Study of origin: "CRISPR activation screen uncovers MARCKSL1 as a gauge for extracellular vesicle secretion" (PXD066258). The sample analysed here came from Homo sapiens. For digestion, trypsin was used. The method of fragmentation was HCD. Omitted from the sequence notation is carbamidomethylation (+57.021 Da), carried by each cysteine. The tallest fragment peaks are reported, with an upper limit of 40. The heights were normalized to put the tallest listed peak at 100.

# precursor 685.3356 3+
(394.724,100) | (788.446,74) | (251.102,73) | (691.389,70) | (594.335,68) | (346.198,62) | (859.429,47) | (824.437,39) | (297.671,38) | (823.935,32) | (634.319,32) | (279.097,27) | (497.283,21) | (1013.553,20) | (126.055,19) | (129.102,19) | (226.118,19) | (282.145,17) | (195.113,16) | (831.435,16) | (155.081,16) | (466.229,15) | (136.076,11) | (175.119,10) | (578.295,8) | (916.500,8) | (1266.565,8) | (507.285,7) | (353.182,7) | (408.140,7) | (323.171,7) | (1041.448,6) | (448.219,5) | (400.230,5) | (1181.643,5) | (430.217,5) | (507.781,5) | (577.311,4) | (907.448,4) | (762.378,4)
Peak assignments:
m/z 175.119: y1 +R
m/z 400.230: y3 +PQ
m/z 497.283: y4 +P
m/z 594.335: y5 +P
m/z 297.671: y5++
m/z 691.389: y6 +P
m/z 346.198: y6++
m/z 788.446: y7 +P
m/z 394.724: y7++
m/z 916.500: y9 +GA
m/z 1013.553: y10 +P
m/z 507.285: y10++
m/z 1181.643: y12 +PA
m/z 823.935: y17++
m/z 279.097: b2 +DY
m/z 408.140: b3 +E
m/z 1041.448: b10
m/z 1266.565: b13 +PGA
m/z 577.311: y5-NH3
m/z 251.102: a2
m/z 155.081: int(PG)
m/z 195.113: int(PP)
m/z 226.118: int(PQ)
m/z 282.145: int(PPS)
m/z 323.171: int(PPQ)
m/z 353.182: int(PSPA)
m/z 466.229: int(PPSPS)
m/z 136.076: imm. Y
m/z 824.437: y17++ isotope
Top candidate: DYEPPSPSPAPGAPPPPPQR - almost certain, 99%
Theoretical neutral mass: 2052.9905 Da; Share of listed intensity explained: 83%; Cleavages seen: 11 of 19; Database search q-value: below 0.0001